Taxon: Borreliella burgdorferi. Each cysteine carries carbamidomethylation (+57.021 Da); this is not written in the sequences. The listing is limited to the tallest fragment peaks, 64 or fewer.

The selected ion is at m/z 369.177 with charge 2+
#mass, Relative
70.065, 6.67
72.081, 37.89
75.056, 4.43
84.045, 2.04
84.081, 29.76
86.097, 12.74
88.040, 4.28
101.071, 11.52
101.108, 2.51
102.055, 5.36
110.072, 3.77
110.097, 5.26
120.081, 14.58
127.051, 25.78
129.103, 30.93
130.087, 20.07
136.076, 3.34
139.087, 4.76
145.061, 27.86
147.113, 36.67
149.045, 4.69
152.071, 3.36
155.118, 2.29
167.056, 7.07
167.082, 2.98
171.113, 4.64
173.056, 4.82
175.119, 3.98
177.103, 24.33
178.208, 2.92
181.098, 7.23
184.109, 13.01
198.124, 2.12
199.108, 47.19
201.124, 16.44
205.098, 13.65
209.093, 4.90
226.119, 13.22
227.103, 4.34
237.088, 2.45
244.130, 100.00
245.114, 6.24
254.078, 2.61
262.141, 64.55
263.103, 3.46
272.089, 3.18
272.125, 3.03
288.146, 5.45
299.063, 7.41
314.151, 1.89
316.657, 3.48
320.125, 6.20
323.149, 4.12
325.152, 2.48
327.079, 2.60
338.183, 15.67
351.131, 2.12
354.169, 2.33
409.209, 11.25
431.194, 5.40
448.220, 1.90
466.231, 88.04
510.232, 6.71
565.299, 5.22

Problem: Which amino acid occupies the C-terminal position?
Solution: The residue is leucine or isoleucine (L/I).

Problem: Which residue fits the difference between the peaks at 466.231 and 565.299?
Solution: That is a gap of 99.068, so it matches valine (V) (residue mass 99.068).

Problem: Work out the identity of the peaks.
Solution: [(72.081, "Imm-V"), (86.097, "Imm-L/I"), (88.040, "a1"), (136.076, "Imm-Y"), (145.061, "a2"), (173.056, "b2"), (244.130, "a3"), (272.125, "b3"), (409.209, "y3"), (448.220, "y4-H2O"), (466.231, "y4"), (565.299, "y5")]

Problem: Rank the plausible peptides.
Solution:
- N(+0.98)GVGNYI (0.95)

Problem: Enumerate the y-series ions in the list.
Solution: y3, y4 and y5.